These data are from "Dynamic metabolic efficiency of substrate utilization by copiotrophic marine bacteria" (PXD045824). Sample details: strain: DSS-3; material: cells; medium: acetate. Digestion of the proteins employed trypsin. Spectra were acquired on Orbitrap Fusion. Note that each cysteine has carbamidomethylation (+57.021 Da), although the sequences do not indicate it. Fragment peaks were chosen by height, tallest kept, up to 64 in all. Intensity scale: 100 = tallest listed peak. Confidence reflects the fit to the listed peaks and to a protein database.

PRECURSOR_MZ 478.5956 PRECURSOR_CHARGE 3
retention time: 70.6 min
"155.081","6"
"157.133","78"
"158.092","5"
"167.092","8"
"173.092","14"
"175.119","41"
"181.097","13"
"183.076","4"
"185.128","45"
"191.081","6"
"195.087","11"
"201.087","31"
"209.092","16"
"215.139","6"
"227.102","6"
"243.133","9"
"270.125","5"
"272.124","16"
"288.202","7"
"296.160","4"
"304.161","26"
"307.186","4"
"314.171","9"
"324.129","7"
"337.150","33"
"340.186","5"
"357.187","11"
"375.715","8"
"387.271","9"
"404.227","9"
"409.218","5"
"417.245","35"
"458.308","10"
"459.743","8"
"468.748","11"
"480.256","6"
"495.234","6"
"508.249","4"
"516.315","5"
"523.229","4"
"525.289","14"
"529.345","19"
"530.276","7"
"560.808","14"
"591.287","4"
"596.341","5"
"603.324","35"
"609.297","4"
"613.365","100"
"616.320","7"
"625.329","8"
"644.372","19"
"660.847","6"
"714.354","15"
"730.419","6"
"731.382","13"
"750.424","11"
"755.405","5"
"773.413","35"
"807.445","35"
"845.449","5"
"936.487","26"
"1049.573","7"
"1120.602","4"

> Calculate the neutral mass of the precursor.
Multiplying (m/z − 1.00728) by 3 gives a neutral mass of 1432.765 Da.

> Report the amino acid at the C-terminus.
Arginine, i.e. R.

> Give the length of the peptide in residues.
13 residues.

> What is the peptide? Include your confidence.
LAEALEGHPELVR
Conf.: high

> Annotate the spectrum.
* 157.13 = a2
* 158.09 = y1-NH3
* 167.09 = int. GH-CO
* 173.09 = int. AE-CO
* 175.12 = y1
* 183.08 = int. AE-H2O
* 185.13 = b2
* 195.09 = int. GH
* 201.09 = int. AE
* 209.09 = int. PE-H2O
* 215.14 = int. LE-CO
* 227.10 = int. PE
* 243.13 = int. LE
* 272.12 = int. AEA
* 296.16 = b3-H2O
* 307.19 = y5 2+
* 314.17 = b3
* 324.13 = int. EGH
* 340.19 = int. PEL
* 375.72 = y6 2+
* 387.27 = y3
* 404.23 = y7 2+
* 468.75 = y8 2+
* 516.32 = y4
* 525.29 = y9 2+
* 560.81 = y10 2+
* 596.34 = y5-NH3
* 613.37 = y5
* 616.32 = y11-H2O 2+
* 625.33 = y11 2+
* 660.85 = y12 2+
* 750.42 = y6
* 807.45 = y7
* 936.49 = y8
* 1049.57 = y9
* 1120.60 = y10
Further peaks fit a co-eluting peptide: ALEDAGLIR, charge 2, m/z 479.27; its peaks: y2 288.20, y4 458.31, y5 529.35, y6 644.37, y7 773.41